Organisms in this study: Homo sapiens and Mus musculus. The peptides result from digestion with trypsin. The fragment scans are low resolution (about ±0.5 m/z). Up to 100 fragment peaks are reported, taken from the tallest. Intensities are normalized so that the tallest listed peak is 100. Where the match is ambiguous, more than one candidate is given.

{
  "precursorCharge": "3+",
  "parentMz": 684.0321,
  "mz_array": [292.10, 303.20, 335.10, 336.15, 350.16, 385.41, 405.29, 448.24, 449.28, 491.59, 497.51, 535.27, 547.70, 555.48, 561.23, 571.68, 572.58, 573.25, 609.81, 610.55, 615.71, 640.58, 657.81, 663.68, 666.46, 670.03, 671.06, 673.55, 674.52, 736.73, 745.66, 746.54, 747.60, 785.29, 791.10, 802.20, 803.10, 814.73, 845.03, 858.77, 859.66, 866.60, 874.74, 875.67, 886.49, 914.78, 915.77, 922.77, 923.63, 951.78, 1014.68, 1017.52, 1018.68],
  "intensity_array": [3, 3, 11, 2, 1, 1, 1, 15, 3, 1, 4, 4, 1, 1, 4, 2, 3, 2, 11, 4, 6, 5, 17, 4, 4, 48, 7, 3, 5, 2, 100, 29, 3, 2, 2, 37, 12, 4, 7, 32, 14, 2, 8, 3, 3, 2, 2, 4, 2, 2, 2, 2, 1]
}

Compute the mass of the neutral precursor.
Take the m/z, subtract 1.00728, multiply what remains by 3, and you get 2049.074 Da.

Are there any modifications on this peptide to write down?
Yes. What should be reported: carbamylation on the N-terminus.

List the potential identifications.
1. [Carbamyl]-YQILPLHSQIPREEQR: 0.85
2. other: 0.15

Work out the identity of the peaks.
303.20 y2
335.10 b2
448.24 b3
449.28 b3 M+1
571.68 y9++
609.81 b10-H2O++
745.66 y12++ or b12++
802.20 y13++
858.77 y14++
874.74 b14++

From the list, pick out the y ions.
y2, y9, y13 and y14.

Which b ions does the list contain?
b2, b3 and b14.

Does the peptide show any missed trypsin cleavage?
1 missed: after R12.